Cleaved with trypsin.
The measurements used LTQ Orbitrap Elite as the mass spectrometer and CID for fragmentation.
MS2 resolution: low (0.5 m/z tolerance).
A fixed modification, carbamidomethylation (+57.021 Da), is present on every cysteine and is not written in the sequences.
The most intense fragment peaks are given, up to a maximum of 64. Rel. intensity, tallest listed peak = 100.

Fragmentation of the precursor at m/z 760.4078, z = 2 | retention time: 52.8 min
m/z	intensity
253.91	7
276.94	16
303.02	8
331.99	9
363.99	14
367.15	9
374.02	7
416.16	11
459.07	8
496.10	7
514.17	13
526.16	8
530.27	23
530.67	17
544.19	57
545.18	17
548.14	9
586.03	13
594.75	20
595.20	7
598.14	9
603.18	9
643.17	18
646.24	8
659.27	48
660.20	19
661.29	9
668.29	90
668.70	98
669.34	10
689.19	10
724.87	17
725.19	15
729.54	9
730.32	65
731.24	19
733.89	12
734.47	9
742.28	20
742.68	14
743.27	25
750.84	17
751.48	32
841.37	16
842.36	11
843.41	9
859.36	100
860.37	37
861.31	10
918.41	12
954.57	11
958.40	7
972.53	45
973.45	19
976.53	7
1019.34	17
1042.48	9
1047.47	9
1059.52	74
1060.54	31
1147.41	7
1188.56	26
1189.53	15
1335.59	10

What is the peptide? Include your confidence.
  ALFESIEADQIKR, very strong

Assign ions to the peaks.
303.02 y2, 331.99 b3, 416.16 y3, 530.27 y9²⁺ or b5-H2O, 544.19 y4, 545.18 y4 isotope, 548.14 b5, 594.75 y10²⁺, 643.17 b6-H2O, 659.27 y5, 660.20 y5 isotope, 668.70 y11²⁺, 724.87 y12²⁺, 730.32 y6, 731.24 y6 isotope, 751.48 precursor-H2O²⁺, 841.37 y7-H2O, 859.36 y7, 860.37 y7 isotope, 958.40 b9-H2O, 972.53 y8, 973.45 y8 isotope, 976.53 b9, 1042.48 y9-NH3, 1059.52 y9, 1060.54 y9 isotope, 1188.56 y10, 1189.53 y10 isotope, 1335.59 y11

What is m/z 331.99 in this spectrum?
m/z 331.99 is labelled b3, which refers to the first 3 residues (ALF), charge 1+.

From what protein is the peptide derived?
4-hydroxyphenylpyruvate dioxygenase (A4U53_09565, A0A179BB31, Rhizobium leguminosarum), residues 349 to 361; the same sequence is also encoded elsewhere (other genes: 12).

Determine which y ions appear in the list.
y2, y3, y4, y5, y6, y7, y8, y9, y10, y11 and y12.

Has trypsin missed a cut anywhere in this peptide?
Yes; the enzyme missed 1, after K12.